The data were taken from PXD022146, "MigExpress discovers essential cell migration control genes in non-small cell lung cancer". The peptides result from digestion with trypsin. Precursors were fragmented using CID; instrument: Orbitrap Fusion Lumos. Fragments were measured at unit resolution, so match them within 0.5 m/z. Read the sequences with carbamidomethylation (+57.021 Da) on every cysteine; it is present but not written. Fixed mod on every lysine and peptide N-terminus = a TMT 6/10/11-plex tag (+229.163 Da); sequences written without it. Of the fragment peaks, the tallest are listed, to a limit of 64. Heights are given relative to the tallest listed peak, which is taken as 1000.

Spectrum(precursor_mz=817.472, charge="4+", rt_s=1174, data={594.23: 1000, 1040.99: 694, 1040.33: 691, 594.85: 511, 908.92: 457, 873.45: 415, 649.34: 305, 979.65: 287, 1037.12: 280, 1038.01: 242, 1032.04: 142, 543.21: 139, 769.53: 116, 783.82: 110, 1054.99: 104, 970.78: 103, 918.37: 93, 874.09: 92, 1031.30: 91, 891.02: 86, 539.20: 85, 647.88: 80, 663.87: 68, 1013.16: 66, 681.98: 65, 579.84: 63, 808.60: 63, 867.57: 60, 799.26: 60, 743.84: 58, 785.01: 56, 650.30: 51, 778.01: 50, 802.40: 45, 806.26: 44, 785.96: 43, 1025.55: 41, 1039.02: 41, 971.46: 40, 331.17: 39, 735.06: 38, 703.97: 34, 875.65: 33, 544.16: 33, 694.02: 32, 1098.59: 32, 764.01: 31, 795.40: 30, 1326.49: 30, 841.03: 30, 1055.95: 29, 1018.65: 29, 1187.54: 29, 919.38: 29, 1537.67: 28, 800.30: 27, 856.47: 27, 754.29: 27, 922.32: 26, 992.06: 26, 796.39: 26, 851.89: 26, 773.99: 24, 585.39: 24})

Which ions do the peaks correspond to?
b1	331.17
b3	543.21
b3 iso1	544.16
b7^2	579.84
y9^2 or b11^3	594.23
y4	649.34
y4 iso1	650.30
b9^2	663.87
y12^2	743.84
b16^3	783.82
b19^3	873.45
b11^2	891.02
y20^3	908.92
y7	918.37
y7 iso1	919.38
y14^2	970.78
y22^3	979.65
b14-NH3^2 or b14-H2O^2	1032.04
b14^2	1040.99
y16^2	1054.99
y17^2	1098.59
y9	1187.54

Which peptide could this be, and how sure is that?
TPDGNKSPAPKPSDLRPGDVSSK (0.99)